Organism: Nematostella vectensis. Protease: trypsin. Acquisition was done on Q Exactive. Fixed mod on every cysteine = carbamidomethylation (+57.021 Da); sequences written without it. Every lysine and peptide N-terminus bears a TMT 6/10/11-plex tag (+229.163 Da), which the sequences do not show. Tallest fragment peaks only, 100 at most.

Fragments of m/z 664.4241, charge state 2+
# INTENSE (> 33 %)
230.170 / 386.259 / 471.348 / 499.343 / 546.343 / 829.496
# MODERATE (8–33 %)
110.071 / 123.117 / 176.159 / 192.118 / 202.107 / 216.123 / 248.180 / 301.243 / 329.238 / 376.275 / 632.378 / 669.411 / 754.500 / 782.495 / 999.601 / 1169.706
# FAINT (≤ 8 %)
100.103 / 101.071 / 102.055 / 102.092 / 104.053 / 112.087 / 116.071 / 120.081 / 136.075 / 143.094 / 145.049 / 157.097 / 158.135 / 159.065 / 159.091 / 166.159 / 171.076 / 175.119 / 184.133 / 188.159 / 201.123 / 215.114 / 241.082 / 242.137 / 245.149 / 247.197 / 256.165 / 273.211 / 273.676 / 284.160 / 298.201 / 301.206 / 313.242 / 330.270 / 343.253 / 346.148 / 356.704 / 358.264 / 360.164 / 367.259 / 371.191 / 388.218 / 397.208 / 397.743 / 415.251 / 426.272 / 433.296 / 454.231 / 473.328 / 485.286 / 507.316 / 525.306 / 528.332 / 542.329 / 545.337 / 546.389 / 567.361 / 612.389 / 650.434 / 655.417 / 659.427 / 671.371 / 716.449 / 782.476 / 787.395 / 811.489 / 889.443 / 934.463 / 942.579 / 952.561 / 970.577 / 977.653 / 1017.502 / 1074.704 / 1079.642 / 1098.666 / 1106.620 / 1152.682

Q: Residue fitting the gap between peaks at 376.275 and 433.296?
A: The peaks are 57.021 apart, matching glycine (G) with residue mass 57.021.

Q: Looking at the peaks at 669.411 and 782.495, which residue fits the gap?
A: Peak-to-peak difference 113.084; matches leucine or isoleucine (L/I), residue mass 113.084.

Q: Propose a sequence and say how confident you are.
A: VGIP(+15.99)GLP(+15.99)GK
Reliability: 90%

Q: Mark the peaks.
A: int. P(+15.99)G at 171.076 | cleaved tag at 230.170 | int. GIP(+15.99) at 284.160 | a1 at 301.243 | b1 at 329.238 | a2 at 358.264 | y1 at 376.275 | b2 at 386.259 | int. P(+15.99)GLP(+15.99) at 397.208 | y6 2+ at 415.251 | y2 at 433.296 | int. P(+15.99)GLP(+15.99)G at 454.231 | a3 at 471.348 | b3 at 499.343 | y3-H2O at 528.332 | y3 at 546.343 | b4 at 612.389 | precursor-H2O 2+ at 655.417 | y4 at 659.427 | b5 at 669.411 | y5 at 716.449 | a6 at 754.500 | b6 at 782.495 | y6 at 829.496 | y7 at 942.579 | b8 at 952.561 | y8 at 999.601

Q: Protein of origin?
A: Fibrillar collagen NC1 domain-containing protein (NEMVEDRAFT_v1g205652, A7S288), residues 145 to 153.